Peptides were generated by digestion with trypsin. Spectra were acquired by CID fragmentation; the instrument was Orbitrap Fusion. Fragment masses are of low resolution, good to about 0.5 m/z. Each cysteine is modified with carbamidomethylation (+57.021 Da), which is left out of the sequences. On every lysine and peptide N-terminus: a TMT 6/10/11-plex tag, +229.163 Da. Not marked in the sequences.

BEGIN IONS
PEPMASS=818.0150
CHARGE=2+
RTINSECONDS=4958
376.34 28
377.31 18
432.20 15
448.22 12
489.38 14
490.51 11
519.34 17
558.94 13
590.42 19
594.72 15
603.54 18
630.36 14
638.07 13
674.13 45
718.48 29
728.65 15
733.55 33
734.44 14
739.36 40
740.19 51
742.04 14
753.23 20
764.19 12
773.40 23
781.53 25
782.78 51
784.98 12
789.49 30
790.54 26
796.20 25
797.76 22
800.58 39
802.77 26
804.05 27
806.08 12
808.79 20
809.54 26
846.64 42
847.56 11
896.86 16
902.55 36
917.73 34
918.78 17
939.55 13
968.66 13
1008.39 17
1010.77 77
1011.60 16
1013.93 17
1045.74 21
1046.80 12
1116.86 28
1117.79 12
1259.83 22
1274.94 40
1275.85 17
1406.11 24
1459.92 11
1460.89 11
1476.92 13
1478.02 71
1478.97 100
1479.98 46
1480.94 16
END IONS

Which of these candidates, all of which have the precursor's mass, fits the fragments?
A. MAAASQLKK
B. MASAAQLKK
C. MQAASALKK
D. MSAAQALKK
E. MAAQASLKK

It's D: MSAAQALKK. Matched b and y ion counts: 10 for A, 15 for B, 12 for C, 18 for D and 10 for E.

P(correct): 0.99
Assignments: 376.34 -> y1, 448.22 -> b2, 519.34 -> b3, 558.94 -> y6(2+), 590.42 -> b4, 594.72 -> y7(2+), 638.07 -> y8(2+), 718.48 -> b5, 733.55 -> y2, 734.44 -> y2+i, 789.49 -> b6, 846.64 -> y3, 847.56 -> y3+i, 902.55 -> b7, 917.73 -> y4, 918.78 -> y4+i, 1045.74 -> y5, 1046.80 -> y5+i, 1116.86 -> y6, 1117.79 -> y6+i, 1259.83 -> b8, 1274.94 -> y8, 1275.85 -> y8+i